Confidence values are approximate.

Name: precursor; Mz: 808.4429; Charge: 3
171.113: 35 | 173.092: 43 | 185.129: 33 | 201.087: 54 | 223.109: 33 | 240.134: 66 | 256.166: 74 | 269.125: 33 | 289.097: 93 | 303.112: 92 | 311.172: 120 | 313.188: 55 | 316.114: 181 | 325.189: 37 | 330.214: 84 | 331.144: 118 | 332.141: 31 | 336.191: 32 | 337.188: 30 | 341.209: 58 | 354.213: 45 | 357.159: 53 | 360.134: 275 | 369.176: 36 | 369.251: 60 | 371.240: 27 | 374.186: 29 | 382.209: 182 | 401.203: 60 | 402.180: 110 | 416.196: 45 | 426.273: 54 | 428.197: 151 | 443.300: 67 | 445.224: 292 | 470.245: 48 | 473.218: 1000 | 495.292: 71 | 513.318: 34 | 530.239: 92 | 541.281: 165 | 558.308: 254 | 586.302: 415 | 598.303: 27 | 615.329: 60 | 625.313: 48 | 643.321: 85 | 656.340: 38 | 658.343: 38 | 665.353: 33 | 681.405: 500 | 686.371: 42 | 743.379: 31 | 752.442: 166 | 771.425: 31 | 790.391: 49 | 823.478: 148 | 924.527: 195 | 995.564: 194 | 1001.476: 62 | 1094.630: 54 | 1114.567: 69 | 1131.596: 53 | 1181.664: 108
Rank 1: AEDIKTLDDLKSVATAAPAAAPVR (prob. 0.99)
Mods: none; Elemental formula: C105H179N29O36; Theoretical neutral mass: 2422.3068 Da; Error: +0.0 ppm; Explained intensity: 33%; Bond coverage: 15 of 23; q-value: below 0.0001; Species: Paracoccus denitrificans; Measured neutral mass: 2422.307 Da
Explained peaks: {"a2": 173.092, "b2": 201.087, "internal AAP": 240.134, "internal AAPA": 311.172, "b3": 316.114, "y7²⁺": 341.209, "y3-NH3": 354.213, "y3": 371.240, "y5": 513.318, "b12-H2O²⁺": 656.340, "b6": 658.343, "b12²⁺": 665.353, "y7": 681.405, "y8": 752.442, "b7": 771.425, "y9": 823.478, "y10": 924.527, "y11": 995.564, "b9": 1001.476, "y12": 1094.630, "b10": 1114.567, "y13": 1181.664}

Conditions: Organism(s): Paracoccus denitrificans PD1222. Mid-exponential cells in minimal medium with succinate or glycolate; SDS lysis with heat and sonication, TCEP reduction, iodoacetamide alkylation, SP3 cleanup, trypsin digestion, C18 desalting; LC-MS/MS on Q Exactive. Conditions of this sample: strain: PD1222; material: cells; time: mid-exponential phase; extract: SDS lysate, tryptic peptides (SP3). Protease: trypsin. The experiment used Q Exactive as its mass spectrometer.